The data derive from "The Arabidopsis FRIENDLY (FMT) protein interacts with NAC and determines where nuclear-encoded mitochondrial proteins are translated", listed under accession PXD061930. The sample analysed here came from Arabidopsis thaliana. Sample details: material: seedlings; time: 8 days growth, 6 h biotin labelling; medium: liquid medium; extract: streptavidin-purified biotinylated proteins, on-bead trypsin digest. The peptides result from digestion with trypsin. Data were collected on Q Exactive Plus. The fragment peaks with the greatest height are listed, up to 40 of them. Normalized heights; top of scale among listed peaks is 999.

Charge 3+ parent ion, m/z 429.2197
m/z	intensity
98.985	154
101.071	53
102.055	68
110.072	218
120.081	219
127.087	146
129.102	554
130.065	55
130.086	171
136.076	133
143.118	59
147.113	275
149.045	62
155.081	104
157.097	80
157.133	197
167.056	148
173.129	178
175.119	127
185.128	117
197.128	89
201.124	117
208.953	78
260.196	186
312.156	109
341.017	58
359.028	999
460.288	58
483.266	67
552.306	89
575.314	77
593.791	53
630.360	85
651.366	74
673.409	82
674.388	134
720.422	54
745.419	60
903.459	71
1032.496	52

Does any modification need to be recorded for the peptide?
Yes. Modification entry: deamidation on N5.

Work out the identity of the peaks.
147.113 -> y1+, 260.196 -> y2+, 552.306 -> y4+, 651.366 -> y5+, 903.459 -> y7+, 1032.496 -> y8+, 593.791 -> y10++, 157.097 -> b2+, 130.086 -> y1-NH3+, 129.102 -> a2+, 102.055 -> imm E, 110.072 -> imm H, 136.076 -> imm Y

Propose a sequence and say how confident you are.
1. VGPEN[+0.9840]HVYELK - 98%